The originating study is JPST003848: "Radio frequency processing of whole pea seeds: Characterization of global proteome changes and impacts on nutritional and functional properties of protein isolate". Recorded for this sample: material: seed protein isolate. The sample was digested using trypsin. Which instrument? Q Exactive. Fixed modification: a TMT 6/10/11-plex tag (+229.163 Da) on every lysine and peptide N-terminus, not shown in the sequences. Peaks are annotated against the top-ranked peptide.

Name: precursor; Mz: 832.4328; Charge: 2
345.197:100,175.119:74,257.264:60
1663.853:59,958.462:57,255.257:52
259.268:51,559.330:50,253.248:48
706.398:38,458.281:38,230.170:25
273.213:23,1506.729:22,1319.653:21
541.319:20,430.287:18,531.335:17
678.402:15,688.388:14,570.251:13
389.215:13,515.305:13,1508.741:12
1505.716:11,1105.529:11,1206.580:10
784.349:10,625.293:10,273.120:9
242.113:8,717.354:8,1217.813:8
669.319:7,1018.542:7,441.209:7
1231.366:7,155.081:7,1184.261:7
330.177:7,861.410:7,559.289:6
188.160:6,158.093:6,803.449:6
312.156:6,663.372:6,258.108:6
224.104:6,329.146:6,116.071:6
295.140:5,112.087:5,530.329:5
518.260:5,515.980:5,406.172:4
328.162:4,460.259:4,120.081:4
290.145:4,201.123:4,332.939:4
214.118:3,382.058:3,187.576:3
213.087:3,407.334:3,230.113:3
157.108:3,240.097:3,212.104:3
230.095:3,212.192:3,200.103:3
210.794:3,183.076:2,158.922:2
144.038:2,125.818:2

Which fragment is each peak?
175.119 y1 +R; 290.145 y2 +D; 389.215 y3 +V; 518.260 y4 +E; 717.354 y6 +AQ; 861.410 y8 +GS; 958.462 y9 +P; 1105.529 y10 +F; 1206.580 y11 +T; 1319.653 y12 +L; 345.197 b1 +D; 458.281 b2 +L; 559.330 b3 +T; 706.398 b4 +F; 803.449 b5 +P; 1018.542 b8 +GSA; 157.108 y1-H2O; 158.093 y1-NH3; 273.120 y2-NH3; 541.319 b3-H2O; 688.388 b4-H2O; 430.287 a2; 531.335 a3; 678.402 a4; 1663.853 precursor; 155.081 int PG; 200.103 int AQ; 224.104 int PGS-H2O; 230.113 int QE-CO; 240.097 int QE-H2O; 242.113 int PGS; 258.108 int QE; 329.146 int AQE; 441.209 int PGSAQ; 570.251 int PGSAQE; 112.087 imm R-NH3; 120.081 imm F; 230.170 intact tag

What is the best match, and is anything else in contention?
DLTFPGSAQEVDR
ID confidence: 99%
Close rivals: none close

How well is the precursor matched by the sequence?
Using the theoretical m/z of 832.4281, one obtains an error of +5.7 ppm.

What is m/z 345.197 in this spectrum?
The ion b1 accounts for m/z 345.197: the first residue (D), charge 1+.

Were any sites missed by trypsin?
No missed cleavages.

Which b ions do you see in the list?
b1, b2, b3, b4, b5 and b8.